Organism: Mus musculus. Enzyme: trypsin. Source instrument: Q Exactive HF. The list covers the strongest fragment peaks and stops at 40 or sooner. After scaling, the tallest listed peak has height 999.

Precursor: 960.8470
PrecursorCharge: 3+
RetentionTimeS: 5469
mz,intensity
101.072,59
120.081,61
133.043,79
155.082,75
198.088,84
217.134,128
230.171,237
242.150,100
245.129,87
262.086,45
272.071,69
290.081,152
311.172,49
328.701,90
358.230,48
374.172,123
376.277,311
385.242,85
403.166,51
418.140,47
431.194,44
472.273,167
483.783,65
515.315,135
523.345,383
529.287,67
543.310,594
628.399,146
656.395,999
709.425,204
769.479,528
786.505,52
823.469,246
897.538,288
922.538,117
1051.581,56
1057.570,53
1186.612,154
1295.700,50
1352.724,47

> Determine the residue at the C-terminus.
Lysine (K)

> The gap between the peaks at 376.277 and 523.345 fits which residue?
Spacing 147.068 -> phenylalanine (F), residue mass 147.068.

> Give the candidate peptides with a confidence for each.
[TMT6plex]-GANALLQC[Carbamidomethyl]EIAGTGPFEVNWFK[TMT6plex]
Posterior probability: 99%

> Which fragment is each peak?
b5 656.395 | b4 543.310 | b6 769.479 | y2 523.345 | y1 376.277 | b7 897.538 | y4 823.469 | cleaved tag 230.171 | y3 709.425 | b3 472.273 | b9 1186.612 | internal C[Carbamidomethyl]E 290.081 | a5 628.399 | a4 515.315 | internal PF-CO 217.134 | internal PFE 374.172 | y5 922.538 | internal LQ 242.150 | internal PF 245.129 | immonium C(cam) 133.043 | internal GP 155.082 | internal C[Carbamidomethyl]E-H2O 272.071 | immonium F 120.081 | immonium Q 101.072 | y6 1051.581 | b8 1057.570 | internal C[Carbamidomethyl]EI 403.166 | y8 1295.700 | b2 358.230 | y9 1352.724 | internal QC[Carbamidomethyl]E 418.140 | internal C[Carbamidomethyl]E-CO 262.086 | internal GPFE 431.194

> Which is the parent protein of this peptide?
Titin (Ttn, A2ASS6), residues 4733 to 4754.

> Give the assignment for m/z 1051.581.
m/z 1051.581 is assigned as y6, that is, the last 6 residues (EVNWFK), charge 1+.

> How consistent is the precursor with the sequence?
theoretical_mz=960.8421; error=+5.1 ppm.